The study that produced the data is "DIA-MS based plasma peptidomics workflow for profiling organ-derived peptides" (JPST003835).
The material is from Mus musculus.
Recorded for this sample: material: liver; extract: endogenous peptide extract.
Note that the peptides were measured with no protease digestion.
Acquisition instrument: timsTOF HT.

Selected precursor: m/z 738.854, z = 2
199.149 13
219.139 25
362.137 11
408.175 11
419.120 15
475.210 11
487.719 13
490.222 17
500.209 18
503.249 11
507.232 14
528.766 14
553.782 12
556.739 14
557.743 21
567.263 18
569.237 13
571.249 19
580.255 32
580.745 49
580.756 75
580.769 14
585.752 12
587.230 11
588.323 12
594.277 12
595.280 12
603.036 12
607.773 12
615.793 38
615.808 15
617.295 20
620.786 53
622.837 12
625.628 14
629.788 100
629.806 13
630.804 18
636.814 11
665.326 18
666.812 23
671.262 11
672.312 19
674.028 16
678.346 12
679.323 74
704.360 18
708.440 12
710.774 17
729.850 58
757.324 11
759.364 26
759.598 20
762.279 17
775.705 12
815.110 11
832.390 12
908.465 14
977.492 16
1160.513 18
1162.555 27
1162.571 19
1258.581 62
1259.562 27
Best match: ADQGQSWKEEVVT
Confidence: strong
PTMs: none
Molecular formula: C63H97N17O24
Matched intensity: 29%
Bonds covered: 5 of 12
Measured neutral mass: 1475.693 Da
Identified fragments:
199.149 13 n/a
219.139 25 n/a
362.137 11 n/a
408.175 11 n/a
419.120 15 n/a
475.210 11 n/a
487.719 13 n/a
490.222 17 n/a
500.209 18 b5
503.249 11 n/a
507.232 14 n/a
528.766 14 n/a
553.782 12 n/a
556.739 14 n/a
557.743 21 n/a
567.263 18 n/a
569.237 13 n/a
571.249 19 b10-18^2
580.255 32 b10^2
580.745 49 n/a
580.756 75 n/a
580.769 14 n/a
585.752 12 n/a
587.230 11 n/a
588.323 12 n/a
594.277 12 n/a
595.280 12 n/a
603.036 12 n/a
607.773 12 n/a
615.793 38 n/a
615.808 15 n/a
617.295 20 n/a
620.786 53 b11-18^2
622.837 12 n/a
625.628 14 n/a
629.788 100 b11^2
629.806 13 n/a
630.804 18 n/a
636.814 11 y11-18^2
665.326 18 n/a
666.812 23 n/a
671.262 11 n/a
672.312 19 n/a
674.028 16 n/a
678.346 12 n/a
679.323 74 b12^2
704.360 18 n/a
708.440 12 n/a
710.774 17 n/a
729.850 58 prec-18^2
757.324 11 n/a
759.364 26 n/a
759.598 20 n/a
762.279 17 n/a
775.705 12 n/a
815.110 11 n/a
832.390 12 n/a
908.465 14 n/a
977.492 16 y8
1160.513 18 n/a
1162.555 27 n/a
1162.571 19 y10
1258.581 62 n/a
1259.562 27 n/a